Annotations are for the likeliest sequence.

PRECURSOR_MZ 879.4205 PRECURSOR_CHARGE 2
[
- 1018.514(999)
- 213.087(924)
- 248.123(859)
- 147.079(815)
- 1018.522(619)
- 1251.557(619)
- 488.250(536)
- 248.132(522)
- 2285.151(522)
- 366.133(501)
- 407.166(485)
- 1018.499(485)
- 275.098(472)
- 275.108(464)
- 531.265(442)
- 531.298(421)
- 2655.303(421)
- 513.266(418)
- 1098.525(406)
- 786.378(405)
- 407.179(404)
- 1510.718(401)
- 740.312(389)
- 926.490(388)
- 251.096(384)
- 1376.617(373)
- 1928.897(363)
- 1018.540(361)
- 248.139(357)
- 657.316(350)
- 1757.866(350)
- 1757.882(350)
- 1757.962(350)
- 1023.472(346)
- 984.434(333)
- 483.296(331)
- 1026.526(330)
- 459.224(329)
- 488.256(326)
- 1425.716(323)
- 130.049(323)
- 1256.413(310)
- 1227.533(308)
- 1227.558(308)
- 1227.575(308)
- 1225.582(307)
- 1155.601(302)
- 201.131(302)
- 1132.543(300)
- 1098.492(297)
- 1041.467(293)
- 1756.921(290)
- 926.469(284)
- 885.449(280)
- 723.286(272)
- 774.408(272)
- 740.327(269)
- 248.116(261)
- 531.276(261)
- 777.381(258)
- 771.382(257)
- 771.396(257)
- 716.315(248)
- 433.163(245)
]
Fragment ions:
  147.079 y1
  248.123 y2
  531.276 y5
  774.408 y7
  1018.522 y9
  1132.543 y10
  786.378 y14^2
  740.327 b7
  984.434 b9
  1227.558 b11
  1510.718 b14
  130.049 y1-NH3
  513.266 y5-H2O
  777.381 y14-H2O^2
  723.286 b7-NH3
  488.250 internal PFKD
Match: ADPDLNNPFKDPSVTQ
Assignment confidence: fairly confident, 90%
Chemical formula: C76H116N20O28
Precursor error: -0.2 ppm
Matched intensity: 26%
Bonds covered: 7 of 15
Species: Homo sapiens
Precursor neutral mass: 1756.826 Da
Order not shown by the fragments: A1-D2, P3-N6, P8-F9, K10-D11, P12-V14

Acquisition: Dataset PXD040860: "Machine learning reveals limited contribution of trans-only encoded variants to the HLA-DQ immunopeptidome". Organism(s): Homo sapiens. Conditions of this sample: run type: fraction series; strain: IHW09084; material: HLA-homozygous B lymphoblastoid cells; medium: RPMI with 15% fetal bovine serum and sodium pyruvate; extract: HLA-DQ-bound peptides (SPVL3 antibody affinity eluate); fraction: RP-HPLC fraction 20. The experiment did not involve protease digestion of the sample. Analysis was carried out on TripleTOF 5600.